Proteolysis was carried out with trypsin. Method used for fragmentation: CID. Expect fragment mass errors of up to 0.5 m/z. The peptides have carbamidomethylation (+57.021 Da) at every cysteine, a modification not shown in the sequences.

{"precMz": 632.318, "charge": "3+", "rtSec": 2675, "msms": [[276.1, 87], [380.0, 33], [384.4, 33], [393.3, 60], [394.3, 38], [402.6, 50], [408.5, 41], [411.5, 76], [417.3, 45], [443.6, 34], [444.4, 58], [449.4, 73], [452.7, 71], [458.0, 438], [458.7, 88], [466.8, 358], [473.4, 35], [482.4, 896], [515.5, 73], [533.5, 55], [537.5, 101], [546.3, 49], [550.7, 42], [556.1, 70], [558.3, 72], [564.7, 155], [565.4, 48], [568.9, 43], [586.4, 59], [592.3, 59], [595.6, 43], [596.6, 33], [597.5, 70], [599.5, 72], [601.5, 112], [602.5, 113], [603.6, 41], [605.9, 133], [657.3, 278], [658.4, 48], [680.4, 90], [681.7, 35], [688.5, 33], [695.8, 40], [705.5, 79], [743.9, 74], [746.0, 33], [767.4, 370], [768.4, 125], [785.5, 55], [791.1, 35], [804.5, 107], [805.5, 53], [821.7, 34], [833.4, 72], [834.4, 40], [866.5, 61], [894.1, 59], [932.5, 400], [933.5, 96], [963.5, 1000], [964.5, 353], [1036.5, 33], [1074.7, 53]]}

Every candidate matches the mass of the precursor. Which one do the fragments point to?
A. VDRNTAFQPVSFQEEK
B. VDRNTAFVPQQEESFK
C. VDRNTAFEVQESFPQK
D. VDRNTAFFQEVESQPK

Result: A, VDRNTAFQPVSFQEEK. A count of matched b and y ions gives 20 for A, 10 for B, 10 for C and 7 for D.

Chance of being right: 99%
Peak labels: 276.1 = y2 | 458.0 = b8-18(2+) | 466.8 = b8(2+) | 482.4 = y8(2+) | 537.5 = y9-18(2+) | 546.3 = y9(2+) | 564.7 = b10(2+) | 586.4 = b5 | 657.3 = b6 | 658.4 = b6 M+1 | 680.4 = y5 | 746.0 = b13(2+) | 767.4 = y6 | 768.4 = y6 M+1 | 804.5 = b7 | 805.5 = b7 M+1 | 932.5 = b8 | 933.5 = b8 M+1 | 963.5 = y8 | 964.5 = y8 M+1